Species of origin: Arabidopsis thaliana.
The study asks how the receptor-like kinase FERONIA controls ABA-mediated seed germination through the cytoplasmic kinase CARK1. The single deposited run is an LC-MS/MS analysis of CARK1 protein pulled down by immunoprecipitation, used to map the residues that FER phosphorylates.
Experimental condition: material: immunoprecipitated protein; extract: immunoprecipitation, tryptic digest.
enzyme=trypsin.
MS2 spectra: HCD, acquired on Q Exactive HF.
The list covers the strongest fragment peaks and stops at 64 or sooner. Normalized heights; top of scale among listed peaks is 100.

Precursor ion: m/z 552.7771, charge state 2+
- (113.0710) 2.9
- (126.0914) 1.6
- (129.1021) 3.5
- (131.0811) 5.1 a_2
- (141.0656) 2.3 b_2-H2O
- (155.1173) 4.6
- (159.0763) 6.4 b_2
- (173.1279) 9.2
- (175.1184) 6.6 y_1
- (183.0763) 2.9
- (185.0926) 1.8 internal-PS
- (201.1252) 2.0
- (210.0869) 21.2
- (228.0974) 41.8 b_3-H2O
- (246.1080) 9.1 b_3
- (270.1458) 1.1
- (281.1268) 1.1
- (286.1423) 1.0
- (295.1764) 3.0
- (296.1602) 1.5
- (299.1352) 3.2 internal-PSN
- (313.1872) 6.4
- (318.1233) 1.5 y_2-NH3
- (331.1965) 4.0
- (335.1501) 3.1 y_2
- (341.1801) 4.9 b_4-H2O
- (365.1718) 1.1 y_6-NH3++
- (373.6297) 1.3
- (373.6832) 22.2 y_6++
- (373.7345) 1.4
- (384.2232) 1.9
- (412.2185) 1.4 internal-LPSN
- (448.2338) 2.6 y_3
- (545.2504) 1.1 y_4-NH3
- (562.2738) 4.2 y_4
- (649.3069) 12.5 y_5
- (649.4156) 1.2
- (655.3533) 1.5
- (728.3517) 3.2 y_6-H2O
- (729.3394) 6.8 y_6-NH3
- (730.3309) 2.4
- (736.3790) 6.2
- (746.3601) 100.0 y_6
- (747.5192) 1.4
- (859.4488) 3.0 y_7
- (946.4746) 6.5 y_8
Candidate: ASSLPSNLC(+57.02)R (99%)
Mods: carbamidomethylation on C9
Elemental formula: C44H77N15O16S
Monoisotopic mass: 1103.5393 Da
Explained intensity: 75%
Backbone bonds with an ion: 8 of 9
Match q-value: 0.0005
Specificity: one end was not made by the enzyme